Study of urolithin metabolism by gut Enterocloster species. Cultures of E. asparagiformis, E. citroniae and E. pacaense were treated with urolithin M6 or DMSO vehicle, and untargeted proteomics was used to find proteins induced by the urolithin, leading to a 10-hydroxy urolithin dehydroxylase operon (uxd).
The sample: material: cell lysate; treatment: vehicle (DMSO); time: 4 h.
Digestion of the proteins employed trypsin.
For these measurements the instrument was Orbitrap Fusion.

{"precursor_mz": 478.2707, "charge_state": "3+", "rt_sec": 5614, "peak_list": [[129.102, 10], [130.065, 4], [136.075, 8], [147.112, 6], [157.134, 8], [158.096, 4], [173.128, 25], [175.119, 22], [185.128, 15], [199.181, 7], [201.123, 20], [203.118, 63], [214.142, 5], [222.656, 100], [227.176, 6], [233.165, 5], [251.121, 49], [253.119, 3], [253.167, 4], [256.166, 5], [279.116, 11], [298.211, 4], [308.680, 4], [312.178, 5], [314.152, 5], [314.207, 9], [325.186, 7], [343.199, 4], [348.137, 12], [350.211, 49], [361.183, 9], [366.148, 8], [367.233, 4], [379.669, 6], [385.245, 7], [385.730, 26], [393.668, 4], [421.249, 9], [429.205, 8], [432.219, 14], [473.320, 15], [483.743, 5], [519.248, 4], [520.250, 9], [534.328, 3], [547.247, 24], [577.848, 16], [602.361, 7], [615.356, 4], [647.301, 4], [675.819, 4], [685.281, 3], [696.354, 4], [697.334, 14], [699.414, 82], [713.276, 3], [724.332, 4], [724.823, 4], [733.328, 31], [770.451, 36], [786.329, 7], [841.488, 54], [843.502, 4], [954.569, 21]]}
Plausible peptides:
1) FMSIIAAPEGLKR - almost certain, 99%
Molecular formula: C65H109N17O17S; Theoretical neutral mass: 1431.7908 Da; Precursor error: -0.4 ppm; Share of listed intensity explained: 56%; Bond coverage: 9 of 12; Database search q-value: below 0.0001; Protein match: uracil phosphoribosyltransferase (CLOSTASPAR_02665, C0D083); Protein's organism: [Clostridium] asparagiforme
Peak assignments:
* 175.119 = y1 +R
* 473.320 = y4 +GLK
* 602.361 = y5 +E
* 699.414 = y6 +P
* 350.211 = y6++
* 770.451 = y7 +A
* 385.730 = y7++
* 841.488 = y8 +A
* 421.249 = y8++
* 954.569 = y9 +I
* 534.328 = y10++ +I
* 577.848 = y11++ +S
* 279.116 = b2 +FM
* 366.148 = b3 +S
* 348.137 = b3-H2O
* 251.121 = a2
* 157.134 = internal IA-CO
* 173.128 = internal SI-CO
* 185.128 = internal IA
* 199.181 = internal II-CO
* 201.123 = internal SI
* 227.176 = internal II
* 256.166 = internal IAA
* 298.211 = internal IIA
* 314.207 = internal SII
* 385.245 = internal SIIA